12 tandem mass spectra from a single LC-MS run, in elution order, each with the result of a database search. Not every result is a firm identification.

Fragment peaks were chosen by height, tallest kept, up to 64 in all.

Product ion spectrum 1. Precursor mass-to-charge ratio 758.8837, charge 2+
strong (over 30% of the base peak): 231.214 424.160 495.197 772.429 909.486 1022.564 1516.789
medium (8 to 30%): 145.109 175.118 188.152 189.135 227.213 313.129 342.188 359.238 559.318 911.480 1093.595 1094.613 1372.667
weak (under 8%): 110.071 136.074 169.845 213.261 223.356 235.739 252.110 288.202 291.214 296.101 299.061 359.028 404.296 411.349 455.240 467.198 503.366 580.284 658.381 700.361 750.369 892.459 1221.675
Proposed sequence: (itraq4)-C(triox)QAIHNVAEAIR (confidence 90%)
Modifications: an iTRAQ 4-plex tag on the N-terminus and trioxidation on C1 | Chemical formula: C59[13C]3H105N20[15N]O21S | Calculated mass: 1515.7586 Da | Observed mass: 1515.753 Da | Residues whose order the peaks leave open: A8-E9
What each peak is: 909.486 y8, 424.160 b2, 1022.564 y9, 495.197 b3, 772.429 y7, 175.118 y1, 559.318 y5, 359.238 y3, 145.109 cleaved tag, 658.381 y6, 110.071 H immonium, 892.459 y8-NH3, 1221.675 y11, 467.198 a3, 296.101 b1, 750.369 parent-NH3++, 288.202 y2, 252.110 int HN

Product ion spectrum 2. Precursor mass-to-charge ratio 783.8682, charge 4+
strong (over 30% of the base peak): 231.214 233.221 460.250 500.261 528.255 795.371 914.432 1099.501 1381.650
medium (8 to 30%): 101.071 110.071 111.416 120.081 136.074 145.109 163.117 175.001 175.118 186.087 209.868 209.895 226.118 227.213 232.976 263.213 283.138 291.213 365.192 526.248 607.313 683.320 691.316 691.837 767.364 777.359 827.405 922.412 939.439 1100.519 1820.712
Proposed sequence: (itraq4)-GYYPTSPQQSGQGQQPGQGQSGYFPTSR (confidence 90%)
Modifications: an iTRAQ 4-plex tag on the N-terminus | Chemical formula: C133[13C]3H198N39[15N]O46 | Calculated mass: 3131.4455 Da | Observed mass: 3131.444 Da | Residues whose order the peaks leave open: G1-Y2, P4-Q15, P16-Q18, G19-Q20, G22-Y23, P25-S27
What each peak is: 528.255 b3, 1381.650 y13, 1099.501 y10, 914.432 y8, 795.371 b6-H2O, 460.250 y4, 500.261 a3, 226.118 int PQ, 101.071 Q immonium, 827.405 y7, 691.316 y13++, 186.087 int GQ, 607.313 y5, 120.081 F immonium, 283.138 int QPG, 365.192 b2, 175.118 y1, 145.109 cleaved tag, 136.074 Y immonium

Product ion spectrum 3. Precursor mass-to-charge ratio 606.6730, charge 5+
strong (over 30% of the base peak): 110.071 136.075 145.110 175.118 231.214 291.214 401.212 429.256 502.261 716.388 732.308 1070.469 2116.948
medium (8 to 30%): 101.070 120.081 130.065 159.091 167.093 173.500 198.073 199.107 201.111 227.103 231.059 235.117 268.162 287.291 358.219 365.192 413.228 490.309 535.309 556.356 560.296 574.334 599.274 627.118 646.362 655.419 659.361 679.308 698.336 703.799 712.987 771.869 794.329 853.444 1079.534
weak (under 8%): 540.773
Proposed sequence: (itraq4)-AAAAMVGHPEWEFPHDSGTYNDTPER (confidence 90%)
Modifications: an iTRAQ 4-plex tag on the N-terminus | Chemical formula: C130[13C]3H189N36[15N]O43S | Calculated mass: 3028.3532 Da | Observed mass: 3028.329 Da | Residues whose order the peaks leave open: A1-A3, P9-E10, W11-D22, P24-E25
What each peak is: 136.075 Y immonium, 110.071 H immonium, 175.118 y1, 401.212 y3, 716.388 b7, 502.261 y4, 145.110 cleaved tag, 429.256 b4, 659.361 b6, 560.296 b5, 1079.534 b10, 120.081 F immonium, 853.444 b8, 227.103 int PE, 199.107 int TP, 599.274 y5-H2O, 201.111 y3++, 358.219 b3, 159.091 W immonium, 235.117 int HP

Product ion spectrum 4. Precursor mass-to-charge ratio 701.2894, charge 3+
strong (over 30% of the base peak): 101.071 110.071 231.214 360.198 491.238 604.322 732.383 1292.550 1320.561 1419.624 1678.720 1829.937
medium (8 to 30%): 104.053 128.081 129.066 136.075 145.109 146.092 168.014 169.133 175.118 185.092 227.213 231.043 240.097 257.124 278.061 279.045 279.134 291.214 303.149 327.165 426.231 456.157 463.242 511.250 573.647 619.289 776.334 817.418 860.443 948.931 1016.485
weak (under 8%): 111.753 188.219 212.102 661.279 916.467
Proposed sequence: (itraq4)-SQMLQQSSC(mmts)HVMQQQC(mmts) (confidence 99%)
Modifications: an iTRAQ 4-plex tag on the N-terminus, methylthio (MMTS) blocking on C9 and methylthio (MMTS) blocking on C16 | Chemical formula: C78[13C]3H136N25[15N]O27S6 | Calculated mass: 2100.8463 Da | Observed mass: 2100.846 Da | Residues whose order the peaks leave open: S1-Q2, S7-H10, M12-Q13
What each peak is: 1320.561 b10, 491.238 b3, 110.071 H immonium, 1419.624 b11, 604.322 b4, 101.071 Q immonium, 360.198 b2, 1678.720 b13, 732.383 b5, 278.061 y2-H2O, 145.109 cleaved tag, 1016.485 b8-H2O, 168.014 y1, 463.242 a3, 860.443 b6, 279.045 y2-NH3, 257.124 int QQ, 104.053 M immonium

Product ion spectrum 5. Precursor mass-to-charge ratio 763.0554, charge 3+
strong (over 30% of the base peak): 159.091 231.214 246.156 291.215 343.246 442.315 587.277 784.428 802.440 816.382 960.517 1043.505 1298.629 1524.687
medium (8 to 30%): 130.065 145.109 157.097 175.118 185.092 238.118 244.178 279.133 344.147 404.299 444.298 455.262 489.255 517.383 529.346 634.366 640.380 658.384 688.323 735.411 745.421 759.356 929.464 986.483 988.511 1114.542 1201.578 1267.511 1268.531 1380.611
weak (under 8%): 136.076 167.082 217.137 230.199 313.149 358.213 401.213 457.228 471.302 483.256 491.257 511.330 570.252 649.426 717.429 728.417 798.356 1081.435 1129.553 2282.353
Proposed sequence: (itraq4)-VVVSESGWPSAGGLGATPEN(deam)AR with an M+1 precursor (confidence 90%)
Modifications: an iTRAQ 4-plex tag on the N-terminus and deamidation on N20 | Chemical formula: C96[13C]3H156N27[15N]O34 | Calculated mass: 2285.1410 Da | Observed mass: 2286.144 Da (M+1 peak) | Residues whose order the peaks leave open: P18-N20
What each peak is: 1524.687 y16-NH3, 816.382 y8, 802.440 b7, 784.428 b7-H2O, 159.091 W immonium, 246.156 y2, 1298.629 y14, 1043.505 y11, 442.315 b3, 343.246 b2, 587.277 y5, 145.109 cleaved tag, 688.323 y6, 759.356 y7, 988.511 b8, 986.483 y10, 175.118 y1, 658.384 b5, 1201.578 y13, 745.421 b6, 529.346 b4, 1114.542 y12, 244.178 b1, 185.092 int PS, 157.097 int PS-CO, 640.380 b5-H2O, 929.464 y9, 167.082 int PS-H2O, 717.429 a6, 511.330 b4-H2O, 483.256 int PSAGGL, 570.252 y5-NH3, 313.149 int PSAG

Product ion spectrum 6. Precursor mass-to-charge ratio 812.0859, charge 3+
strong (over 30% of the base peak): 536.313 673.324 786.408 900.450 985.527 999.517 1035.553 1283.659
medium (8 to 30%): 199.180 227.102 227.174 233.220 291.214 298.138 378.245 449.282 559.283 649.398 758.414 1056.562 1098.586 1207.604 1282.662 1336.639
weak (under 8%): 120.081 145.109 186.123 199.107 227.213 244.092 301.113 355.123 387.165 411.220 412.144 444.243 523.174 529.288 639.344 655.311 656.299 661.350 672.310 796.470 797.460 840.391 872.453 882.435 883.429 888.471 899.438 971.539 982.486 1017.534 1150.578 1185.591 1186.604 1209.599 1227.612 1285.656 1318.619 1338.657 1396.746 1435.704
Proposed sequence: (itraq4)-LGEDNINVVEGN(-nh3)EQFISASK(itraq4) (confidence 65%); else (itraq4)-LGEDNINVVEGNEQ(-nh3)FISASK(itraq4) (confidence 5%)
Observed mass: 2433.236 Da
What each peak is (top candidate): 900.450 b7, 999.517 b8, 673.324 b5, 536.313 y4, 1035.553 y8-H2O, 786.408 b6, 649.398 y5, 1207.604 y10, 378.245 y2, 291.214 y1, 559.283 b4, 1336.639 y11, 449.282 y3, 1098.586 b9, 758.414 a6, 1150.578 y9, 355.123 int N(-nh3)EQ, 145.109 cleaved tag, 883.429 b7-NH3, 796.470 y6, 872.453 y15-H2O++, 412.144 int GN(-nh3)EQ, 120.081 F immonium, 656.299 b5-NH3, 982.486 b8-NH3, 1435.704 y12, 655.311 b5-H2O, 882.435 b7-H2O

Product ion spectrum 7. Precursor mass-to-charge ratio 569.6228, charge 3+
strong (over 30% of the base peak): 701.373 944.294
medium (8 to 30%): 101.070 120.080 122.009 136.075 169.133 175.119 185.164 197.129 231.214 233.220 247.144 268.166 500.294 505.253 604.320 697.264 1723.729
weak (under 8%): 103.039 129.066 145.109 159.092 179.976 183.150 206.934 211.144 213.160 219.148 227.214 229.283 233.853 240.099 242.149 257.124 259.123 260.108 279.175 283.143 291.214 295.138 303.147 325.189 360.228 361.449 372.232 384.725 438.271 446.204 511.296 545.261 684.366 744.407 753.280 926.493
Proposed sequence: VFLQQQC(mmts)IPVAMQR (confidence 99%)
Modifications: methylthio (MMTS) blocking on C7 | Chemical formula: C74H123N21O19S3 | Calculated mass: 1705.8466 Da | Observed mass: 1705.847 Da | Residues whose order the peaks leave open: V1-F2, C7-I8, A11-Q13
What each peak is: 701.373 y6, 505.253 y4, 120.080 F immonium, 101.070 Q immonium, 175.119 y1, 268.166 int PVA, 604.320 y5, 247.144 b2, 219.148 a2, 744.407 b6, 360.228 b3

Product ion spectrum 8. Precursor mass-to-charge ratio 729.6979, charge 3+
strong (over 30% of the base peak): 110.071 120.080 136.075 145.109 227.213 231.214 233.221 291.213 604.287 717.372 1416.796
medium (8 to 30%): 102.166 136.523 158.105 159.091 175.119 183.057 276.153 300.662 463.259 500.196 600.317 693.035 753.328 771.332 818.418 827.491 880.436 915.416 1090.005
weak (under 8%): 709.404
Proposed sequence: (itraq4)-MVNN(deam)IYLNFDAFHGDK(itraq4) (confidence 70%); else (itraq4)-MVN(deam)NIYLNFDAFHGDK(itraq4) (confidence 30%)
Observed mass: 2186.072 Da
What each peak is (top candidate): 717.372 b5, 136.075 Y immonium, 604.287 b4, 291.213 y1, 120.080 F immonium, 145.109 cleaved tag, 110.071 H immonium, 600.317 y4, 880.436 b6, 463.259 y3, 818.418 y6, 300.662 y4++, 276.153 b1

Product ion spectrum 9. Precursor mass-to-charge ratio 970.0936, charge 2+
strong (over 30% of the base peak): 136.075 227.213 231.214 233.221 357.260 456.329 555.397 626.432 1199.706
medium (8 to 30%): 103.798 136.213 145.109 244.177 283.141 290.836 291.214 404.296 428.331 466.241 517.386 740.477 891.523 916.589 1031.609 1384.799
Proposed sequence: (itraq4)-VLVVANPAN(deam)TNALILK(itraq4) (confidence 95%)
Modifications: an iTRAQ 4-plex tag on the N-terminus, deamidation on N9 and an iTRAQ 4-plex tag on K16 | Chemical formula: C83[13C]6H155N21[15N]2O24 | Calculated mass: 1938.1757 Da | Observed mass: 1938.173 Da | Residues whose order the peaks leave open: P7-A8, T10-L13
What each peak is: 456.329 b3, 1199.706 y10, 626.432 b5, 357.260 b2, 555.397 b4, 404.296 y2, 145.109 cleaved tag, 244.177 b1, 1384.799 y12, 1031.609 y8, 916.589 y7, 291.214 y1, 428.331 a3, 740.477 b6, 517.386 y3, 283.141 int ANP

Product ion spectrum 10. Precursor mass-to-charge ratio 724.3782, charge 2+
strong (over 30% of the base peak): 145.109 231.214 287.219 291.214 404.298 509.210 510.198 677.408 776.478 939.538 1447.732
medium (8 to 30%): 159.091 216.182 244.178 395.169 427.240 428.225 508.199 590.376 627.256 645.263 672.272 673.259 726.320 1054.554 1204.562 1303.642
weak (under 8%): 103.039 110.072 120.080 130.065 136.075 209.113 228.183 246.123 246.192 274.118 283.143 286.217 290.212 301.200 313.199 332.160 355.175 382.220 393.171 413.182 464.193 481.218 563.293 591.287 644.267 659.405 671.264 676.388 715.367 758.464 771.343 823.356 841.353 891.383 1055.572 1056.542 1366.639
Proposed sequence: (itraq4)-VC(triox)NYVSWIK(itraq4) (confidence 90%)
Modifications: an iTRAQ 4-plex tag on the N-terminus, trioxidation on C2 and an iTRAQ 4-plex tag on K9 | Chemical formula: C60[13C]6H102N14[15N]2O18S | Calculated mass: 1446.7421 Da | Protein: Serine protease 1 (PRSS1, P00760) | Observed mass: 1446.742 Da | Residues whose order the peaks leave open: none
What each peak is: 291.214 y1, 677.408 y4, 404.298 y2, 145.109 cleaved tag, 776.478 y5, 939.538 y6, 509.210 b3, 244.178 b1, 590.376 y3, 216.182 a1, 672.272 b4, 395.169 b2, 1204.562 y8, 159.091 W immonium, 274.118 int SW, 659.405 y4-H2O, 246.123 int SW-CO, 841.353 b6-NH3, 771.343 b5, 481.218 a3, 758.464 y5-H2O, 715.367 parent-H2O++, 136.075 Y immonium

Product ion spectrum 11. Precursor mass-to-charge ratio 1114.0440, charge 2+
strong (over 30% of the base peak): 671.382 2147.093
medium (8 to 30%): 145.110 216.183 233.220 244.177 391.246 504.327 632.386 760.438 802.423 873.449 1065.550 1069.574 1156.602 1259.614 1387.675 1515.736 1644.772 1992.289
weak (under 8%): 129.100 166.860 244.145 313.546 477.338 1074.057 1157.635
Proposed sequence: (itraq4)-VFLQQQC(mmts)SPMAMPQSLAR with an M+2 precursor (confidence 85%)
Modifications: an iTRAQ 4-plex tag on the N-terminus and methylthio (MMTS) blocking on C7 | Chemical formula: C92[13C]3H157N26[15N]O26S4 | Calculated mass: 2224.0747 Da | Protein: Low molecular weight glutenin subunit (lmw-gs type-1, Q9XGE9) | Observed mass: 2226.073 Da (M+2 peak) | Residues whose order the peaks leave open: Q6-M10, P13-R18
What each peak is: 671.382 y6, 504.327 b3, 632.386 b4, 391.246 b2, 145.110 cleaved tag, 802.423 y7, 873.449 y8, 244.177 b1, 760.438 b5, 216.183 a1

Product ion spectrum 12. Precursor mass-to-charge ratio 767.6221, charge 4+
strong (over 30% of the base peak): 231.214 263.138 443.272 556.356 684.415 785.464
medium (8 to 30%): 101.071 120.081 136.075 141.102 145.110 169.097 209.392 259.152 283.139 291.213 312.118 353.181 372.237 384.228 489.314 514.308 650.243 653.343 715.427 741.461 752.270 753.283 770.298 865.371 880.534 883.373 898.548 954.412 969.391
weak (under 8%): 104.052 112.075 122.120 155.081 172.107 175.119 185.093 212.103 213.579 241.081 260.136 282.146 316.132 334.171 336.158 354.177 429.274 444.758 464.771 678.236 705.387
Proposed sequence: (itraq4)-NLALQTLPAM(ox)C(mmts)NVYIPPHC(mmts)STTIAPF (confidence 90%)
Modifications: an iTRAQ 4-plex tag on the N-terminus, oxidation on M10, methylthio (MMTS) blocking on C11 and methylthio (MMTS) blocking on C19 | Chemical formula: C133[13C]3H215N32[15N]O37S5 | Calculated mass: 3066.4631 Da | Observed mass: 3066.459 Da | Residues whose order the peaks leave open: P8-I23, P25-F26
What each peak is: 263.138 y2, 443.272 b3, 684.415 b5, 556.356 b4, 785.464 b6, 136.075 Y immonium, 120.081 F immonium, 880.534 b7-H2O, 898.548 b7, 169.097 int PA, 372.237 b2, 141.102 int PA-CO, 101.071 Q immonium, 145.110 cleaved tag, 259.152 b1, 334.171 y3, 678.236 int PAM(ox)C(mmts)NV, 316.132 int PAM(ox), 104.052 M immonium

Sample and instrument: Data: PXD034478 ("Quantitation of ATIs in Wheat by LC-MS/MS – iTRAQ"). The study's record names Triticum aestivum and Triticum turgidum subsp. durum. Sample details: material: wholemeal flour (grain); extract: total extractable protein (50% 1-propanol, Tris-HCl, DTT), tryptic peptides; itraq mix: control cultivar (114, 116) and ATI-silenced line (115, 117). Proteins were subjected to digestion with trypsin. Mass spectrometer: Q Exactive HF.